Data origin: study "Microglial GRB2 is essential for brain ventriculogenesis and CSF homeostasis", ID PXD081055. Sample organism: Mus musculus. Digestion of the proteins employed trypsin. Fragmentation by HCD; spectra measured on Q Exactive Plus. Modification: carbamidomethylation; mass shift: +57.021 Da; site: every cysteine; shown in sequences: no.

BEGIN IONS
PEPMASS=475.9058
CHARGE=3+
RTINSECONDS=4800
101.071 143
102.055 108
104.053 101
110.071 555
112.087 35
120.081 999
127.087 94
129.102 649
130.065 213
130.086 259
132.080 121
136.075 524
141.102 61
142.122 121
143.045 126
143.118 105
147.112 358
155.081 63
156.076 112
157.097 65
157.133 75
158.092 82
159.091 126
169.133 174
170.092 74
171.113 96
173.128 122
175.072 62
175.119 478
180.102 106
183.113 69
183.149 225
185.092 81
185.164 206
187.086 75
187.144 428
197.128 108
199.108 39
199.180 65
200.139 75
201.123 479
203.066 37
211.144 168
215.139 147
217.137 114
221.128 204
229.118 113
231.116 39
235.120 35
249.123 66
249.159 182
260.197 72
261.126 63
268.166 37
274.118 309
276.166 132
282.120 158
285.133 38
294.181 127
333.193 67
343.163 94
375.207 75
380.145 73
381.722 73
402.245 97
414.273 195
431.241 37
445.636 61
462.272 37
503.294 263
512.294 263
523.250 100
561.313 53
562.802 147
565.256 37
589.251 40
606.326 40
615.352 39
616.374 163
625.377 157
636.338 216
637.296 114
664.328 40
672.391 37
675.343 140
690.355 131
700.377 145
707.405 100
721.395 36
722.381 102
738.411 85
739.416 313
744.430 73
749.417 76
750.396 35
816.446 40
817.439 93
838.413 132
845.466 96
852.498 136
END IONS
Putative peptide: DWTFNHLTVHR (prob. 0.98)
Elemental formula: C65H92N20O17
Matched intensity: 23%
Bond coverage: 5 of 10
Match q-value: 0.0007
Taxon: Mus musculus
Measured neutral mass: 1424.696 Da
Stretches of unproven order: D1-W2, T3-N5, T8-H10
Annotated peaks: 110.07 is imm. H, 112.09 is imm. R-NH3, 120.08 is imm. F, 158.09 is y1-NH3, 159.09 is imm. W, 175.12 is y1, 274.12 is a2, 381.72 is y6^2, 512.29 is y4, 562.80 is y9^2, 625.38 is y5, 744.43 is y6-H2O